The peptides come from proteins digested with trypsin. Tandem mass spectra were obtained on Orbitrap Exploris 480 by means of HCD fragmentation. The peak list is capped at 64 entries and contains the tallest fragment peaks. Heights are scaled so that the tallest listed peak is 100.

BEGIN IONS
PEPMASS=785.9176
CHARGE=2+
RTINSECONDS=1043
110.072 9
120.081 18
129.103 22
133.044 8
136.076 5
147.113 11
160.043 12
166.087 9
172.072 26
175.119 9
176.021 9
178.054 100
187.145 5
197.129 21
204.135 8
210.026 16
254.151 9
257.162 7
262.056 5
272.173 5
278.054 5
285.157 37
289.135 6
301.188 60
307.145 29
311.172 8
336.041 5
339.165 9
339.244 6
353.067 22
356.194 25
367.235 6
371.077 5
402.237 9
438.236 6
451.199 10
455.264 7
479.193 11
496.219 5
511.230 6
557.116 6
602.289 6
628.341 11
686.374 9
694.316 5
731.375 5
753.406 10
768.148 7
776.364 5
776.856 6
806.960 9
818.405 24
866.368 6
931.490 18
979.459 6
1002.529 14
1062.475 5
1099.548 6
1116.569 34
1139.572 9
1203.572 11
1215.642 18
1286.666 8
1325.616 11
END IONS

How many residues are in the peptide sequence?
16 residues long.

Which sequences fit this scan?
GNLAVNALSNNTTPGK 99%

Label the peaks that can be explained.
129.103 = y1-H2O, 147.113 = y1, 172.072 = b2, 204.135 = y2, 257.162 = a3, 285.157 = b3, 301.188 = y3, 339.165 = b4-NH3, 356.194 = b4, 402.237 = y4, 438.236 = b5-NH3, 455.264 = b5, 731.375 = y7, 818.405 = y8, 931.490 = y9, 1002.529 = y10, 1099.548 = y11-NH3, 1116.569 = y11, 1215.642 = y12, 1286.666 = y13

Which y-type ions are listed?
y1, y2, y3, y4, y7, y8, y9, y10, y11, y12 and y13.